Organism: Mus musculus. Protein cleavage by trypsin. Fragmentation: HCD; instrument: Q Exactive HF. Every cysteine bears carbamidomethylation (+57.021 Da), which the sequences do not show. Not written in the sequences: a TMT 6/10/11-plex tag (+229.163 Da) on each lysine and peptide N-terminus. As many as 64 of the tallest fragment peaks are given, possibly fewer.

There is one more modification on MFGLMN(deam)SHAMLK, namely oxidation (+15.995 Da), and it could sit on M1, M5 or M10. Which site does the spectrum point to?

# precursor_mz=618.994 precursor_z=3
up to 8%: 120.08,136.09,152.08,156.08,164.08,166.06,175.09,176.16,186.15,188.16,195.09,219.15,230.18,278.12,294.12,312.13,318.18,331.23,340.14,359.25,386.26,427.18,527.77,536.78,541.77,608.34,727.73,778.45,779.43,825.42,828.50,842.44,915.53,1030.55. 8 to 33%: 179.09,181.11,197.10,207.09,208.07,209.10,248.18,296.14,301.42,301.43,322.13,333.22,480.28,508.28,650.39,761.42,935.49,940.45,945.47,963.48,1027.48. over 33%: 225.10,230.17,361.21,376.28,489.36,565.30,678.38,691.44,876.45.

The peptide is MFGLM(ox)N(deam)SHAMLK; the site is M5. Ion(s) b1 at 361.21, b3 at 565.30 and b4 at 678.38: match for M5, no match for M1. A modification at M5 accounts for y4 at 691.44, b6 at 940.45 and b7 at 1027.48, whereas one at M10 does not.

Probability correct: 0.99
Fragment matches: 376.28 -> y1, 489.36 -> y2, 691.44 -> y4, 828.50 -> y5, 915.53 -> y6, 1030.55 -> y7, 361.21 -> b1, 508.28 -> b2, 565.30 -> b3, 678.38 -> b4, 825.42 -> b5, 940.45 -> b6, 1027.48 -> b7, 359.25 -> y1-17, 761.42 -> b5-64, 876.45 -> b6-64, 963.48 -> b7-64, 333.22 -> a1, 480.28 -> a2, 650.39 -> a4, 181.11 -> internal HA-28, 197.10 -> internal SH-28, 207.09 -> internal SH-18, 209.10 -> internal HA, 225.10 -> internal SH, 278.12 -> internal SHA-18, 296.14 -> internal SHA, 318.18 -> internal FGL, 340.14 -> internal HAM, 427.18 -> internal SHAM, 120.08 -> Imm-F, 230.17 -> tag ion